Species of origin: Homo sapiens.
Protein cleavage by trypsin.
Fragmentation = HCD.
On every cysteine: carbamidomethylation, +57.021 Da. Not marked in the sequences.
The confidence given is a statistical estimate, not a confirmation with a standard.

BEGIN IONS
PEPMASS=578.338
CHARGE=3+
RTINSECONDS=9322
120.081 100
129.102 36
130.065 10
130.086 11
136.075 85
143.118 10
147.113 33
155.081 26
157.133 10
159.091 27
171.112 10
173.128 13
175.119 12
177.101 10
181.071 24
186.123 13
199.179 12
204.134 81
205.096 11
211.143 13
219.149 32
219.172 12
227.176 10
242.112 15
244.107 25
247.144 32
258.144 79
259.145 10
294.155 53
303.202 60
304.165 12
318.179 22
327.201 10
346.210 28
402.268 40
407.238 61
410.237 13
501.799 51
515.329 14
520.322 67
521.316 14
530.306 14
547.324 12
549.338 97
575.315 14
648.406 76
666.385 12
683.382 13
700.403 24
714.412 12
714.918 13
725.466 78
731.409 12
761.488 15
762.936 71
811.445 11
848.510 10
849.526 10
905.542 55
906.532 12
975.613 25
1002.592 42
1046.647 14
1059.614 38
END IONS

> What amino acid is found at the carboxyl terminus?
Residue: lysine (K).

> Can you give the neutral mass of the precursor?
Mass (neutral) 1731.992 Da, computed as (m/z − 1.00728) × 3.

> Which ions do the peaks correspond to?
147.113 y1 +K, 204.134 y2 +G, 303.202 y3 +V, 402.268 y4 +V, 549.338 y5 +F, 648.406 y6 +V, 761.488 y7 +L, 848.510 y8 +S, 905.542 y9 +G, 1002.592 y10 +P, 501.799 y10^2, 1059.614 y11 +G, 530.306 y11^2, 258.144 b3 +SGL, 575.315 b6 +LGF, 731.409 b8 +VG, 129.102 y1-H2O, 130.086 y1-NH3, 186.123 y2-H2O, 410.237 b5-H2O, 547.324 a6, 143.118 int(GL-CO), 155.081 int(GP), 171.112 int(GL), 177.101 int(GF-CO), 199.179 int(LL-CO), 205.096 int(GF), 219.149 int(FV-CO), 227.176 int(LL), 242.112 int(PGS), 247.144 int(FV), 304.165 int(GFV), 318.179 int(LGF), 346.210 int(VFV), 120.081 Imm-F

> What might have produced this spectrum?
SGLLGFVGPGSLVFVVGK
Estimated confidence: 0.99
Runners-up: none in contention